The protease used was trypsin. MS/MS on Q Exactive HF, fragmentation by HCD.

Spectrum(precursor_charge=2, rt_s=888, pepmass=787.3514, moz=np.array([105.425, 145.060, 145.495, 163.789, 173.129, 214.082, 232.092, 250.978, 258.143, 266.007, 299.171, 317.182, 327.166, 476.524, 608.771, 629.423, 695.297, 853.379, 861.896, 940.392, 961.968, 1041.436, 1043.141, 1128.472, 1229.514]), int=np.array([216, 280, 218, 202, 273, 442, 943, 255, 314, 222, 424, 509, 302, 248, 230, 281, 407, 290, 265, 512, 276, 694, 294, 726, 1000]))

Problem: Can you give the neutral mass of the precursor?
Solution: Mass (neutral) 1572.688 Da, computed as (m/z − 1.00728) × 2.

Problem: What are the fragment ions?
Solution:
- y12, 1229.514
- b3, 232.092
- y11, 1128.472
- y10, 1041.436
- y9, 940.392
- b3-H2O, 214.082
- y6, 695.297
- y2-H2O, 258.143
- b4-H2O, 327.166
- y8, 853.379
- b2, 145.060

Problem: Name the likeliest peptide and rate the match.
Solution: SGSITSTSSASSNMEK
Estimated probability: 99%
Alternatives: none found